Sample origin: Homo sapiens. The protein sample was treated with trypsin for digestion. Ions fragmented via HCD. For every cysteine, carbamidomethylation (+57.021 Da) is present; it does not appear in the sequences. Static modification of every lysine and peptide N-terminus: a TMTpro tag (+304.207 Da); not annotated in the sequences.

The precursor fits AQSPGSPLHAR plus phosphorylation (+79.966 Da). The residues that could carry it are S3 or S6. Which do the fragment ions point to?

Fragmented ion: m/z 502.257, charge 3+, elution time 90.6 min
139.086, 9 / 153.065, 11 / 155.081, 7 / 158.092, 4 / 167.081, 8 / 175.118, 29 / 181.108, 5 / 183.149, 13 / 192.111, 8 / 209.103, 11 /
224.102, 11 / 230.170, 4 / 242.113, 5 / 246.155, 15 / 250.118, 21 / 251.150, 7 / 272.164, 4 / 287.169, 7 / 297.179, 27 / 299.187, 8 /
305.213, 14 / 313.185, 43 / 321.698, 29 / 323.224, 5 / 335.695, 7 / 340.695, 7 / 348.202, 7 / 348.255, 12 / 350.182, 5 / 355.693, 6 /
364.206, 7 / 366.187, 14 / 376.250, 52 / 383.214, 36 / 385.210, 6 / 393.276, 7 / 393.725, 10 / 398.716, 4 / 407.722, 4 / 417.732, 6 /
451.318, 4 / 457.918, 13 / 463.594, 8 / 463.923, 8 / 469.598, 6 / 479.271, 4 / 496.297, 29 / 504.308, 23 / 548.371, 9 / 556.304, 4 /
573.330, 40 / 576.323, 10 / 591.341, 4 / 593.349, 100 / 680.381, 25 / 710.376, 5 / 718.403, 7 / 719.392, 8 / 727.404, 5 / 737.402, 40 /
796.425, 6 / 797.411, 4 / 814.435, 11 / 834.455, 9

Supporting ion data: y6 at 680.381, y7 at 737.402 and y8 at 834.455. Fit: S3, not S6. Result: site S3, AQS[Phospho]PGSPLHAR.

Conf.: high, 99%
Fragment matches: [(593.349, "y5"), (376.250, "b1"), (573.330, "b3-H3PO4"), (737.402, "y7"), (383.214, "y3"), (496.297, "y4"), (175.118, "y1"), (297.179, "y5 2+"), (680.381, "y6"), (504.308, "b2"), (246.155, "y2"), (366.187, "y3-NH3"), (305.213, "intact tag"), (348.255, "a1"), (224.102, "internal-PGS-H2O"), (209.103, "internal-HA"), (814.435, "b6-H3PO4"), (576.323, "y5-NH3"), (834.455, "y8"), (192.111, "y3 2+"), (719.392, "y7-H2O"), (155.081, "internal-PG"), (251.150, "internal-LH"), (348.202, "internal-PLH"), (340.695, "y6 2+"), (469.598, "precursor-H3PO4 3+"), (417.732, "y8 2+"), (242.113, "internal-PGS"), (727.404, "b5-H3PO4"), (181.108, "internal-HA-CO"), (158.092, "y1-NH3"), (479.271, "y4-NH3")]